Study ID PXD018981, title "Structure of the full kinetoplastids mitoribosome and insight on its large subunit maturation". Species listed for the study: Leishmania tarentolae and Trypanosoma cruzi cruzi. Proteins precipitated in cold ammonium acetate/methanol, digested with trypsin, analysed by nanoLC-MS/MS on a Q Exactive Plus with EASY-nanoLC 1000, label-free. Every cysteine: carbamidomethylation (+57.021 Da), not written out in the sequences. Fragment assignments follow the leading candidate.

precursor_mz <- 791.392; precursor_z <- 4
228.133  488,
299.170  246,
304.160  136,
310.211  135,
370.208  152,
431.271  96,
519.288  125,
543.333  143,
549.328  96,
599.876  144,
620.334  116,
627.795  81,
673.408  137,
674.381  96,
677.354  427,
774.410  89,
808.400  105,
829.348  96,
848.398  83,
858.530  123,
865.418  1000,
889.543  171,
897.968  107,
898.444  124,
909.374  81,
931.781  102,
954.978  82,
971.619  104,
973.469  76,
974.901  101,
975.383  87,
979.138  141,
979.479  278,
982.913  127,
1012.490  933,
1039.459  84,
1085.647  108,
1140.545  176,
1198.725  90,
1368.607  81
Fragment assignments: {"y(2) +ER": 304.160, "y(4) +SK": 519.288, "y(6) +GT": 677.354, "y(7) +M": 808.400, "y(8) +G": 865.418, "y(9) +F": 1012.490, "y(10) +Q": 1140.545, "y(11) 2+ +N": 627.795, "y(12) +N": 1368.607, "y(14) 2+ +CE": 829.348, "y(15) 2+ +C": 909.374, "y(16) 2+ +F": 982.913, "y(17) 2+ +I": 1039.459, "y(23) 3+": 931.781, "y(25) 3+ +AA": 979.138, "b(2) +NI": 228.133, "b(3) +A": 299.170, "b(4) +A": 370.208, "b(8)": 889.543, "b(10) +PV": 1085.647, "b(10) 2+": 543.333, "b(11) +I": 1198.725, "b(11) 2+": 599.876, "b(12) 2+ +F": 673.408, "b(15) 2+ +CCE": 897.968, "b(16) 2+ +N": 954.978, "b(22) 3+": 848.398, "IPV internal": 310.211, "y(25) 3+ isotope": 979.479}
Leading candidate: NIAAIHRIPVIFCCENNQFGMGTSKER
Chance of being right: 0.99
Could also be: none close
Cleavages seen: 18 of 26
Measured neutral mass: 3161.539 Da
Residues the ladder does not order: N1-I2, I5-I8, P9-V10, C14-E15, S24-K25, E26-R27